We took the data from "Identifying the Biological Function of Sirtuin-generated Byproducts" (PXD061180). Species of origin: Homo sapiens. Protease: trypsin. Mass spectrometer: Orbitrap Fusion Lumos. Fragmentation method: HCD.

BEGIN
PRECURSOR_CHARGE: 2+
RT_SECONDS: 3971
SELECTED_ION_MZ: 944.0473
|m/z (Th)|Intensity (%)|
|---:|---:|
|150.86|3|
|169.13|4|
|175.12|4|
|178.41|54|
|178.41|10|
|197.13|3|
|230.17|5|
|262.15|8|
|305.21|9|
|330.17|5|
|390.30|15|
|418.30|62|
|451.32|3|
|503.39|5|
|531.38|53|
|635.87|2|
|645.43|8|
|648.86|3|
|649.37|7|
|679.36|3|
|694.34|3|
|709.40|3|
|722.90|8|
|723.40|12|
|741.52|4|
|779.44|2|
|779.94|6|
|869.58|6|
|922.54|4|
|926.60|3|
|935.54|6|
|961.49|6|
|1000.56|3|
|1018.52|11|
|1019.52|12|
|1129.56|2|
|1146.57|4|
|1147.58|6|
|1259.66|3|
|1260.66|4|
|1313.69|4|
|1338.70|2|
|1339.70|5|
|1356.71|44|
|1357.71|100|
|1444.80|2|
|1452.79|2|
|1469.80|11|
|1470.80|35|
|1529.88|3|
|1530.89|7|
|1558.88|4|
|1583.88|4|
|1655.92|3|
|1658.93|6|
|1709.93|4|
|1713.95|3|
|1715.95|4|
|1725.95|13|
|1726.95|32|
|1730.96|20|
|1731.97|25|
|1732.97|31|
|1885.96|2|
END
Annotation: b1 = 418.30; b2 = 531.38; y13 = 1356.71; a1 = 390.30; y10 isotope = 1019.52; y14 = 1469.80; y10 = 1018.52; intact tag = 305.21; y2 = 262.15; precursor-NH3++ = 935.54; y9 = 961.49; b5 = 869.58; a2 = 503.39; y12 isotope = 1260.66; y11 = 1146.57; b4 = 741.52; y1 = 175.12; b6 = 926.60; y6 = 694.34; y12 = 1259.66; y11-NH3 = 1129.56; y13-H2O = 1338.70
Rank 1: [TMTpro]-IIPLQGPGLTTTESR
Estimated probability: 99%
PTMs: a TMTpro tag on the N-terminus | Molecular formula: C77[13C]7H144N20[15N]2O26 | Share of listed intensity explained: 37% | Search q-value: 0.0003 | Measured neutral mass: 1886.080 Da | Peptide ends: one end was not made by the enzyme | Order not fixed by the main ion series: P7-L9, T10-E13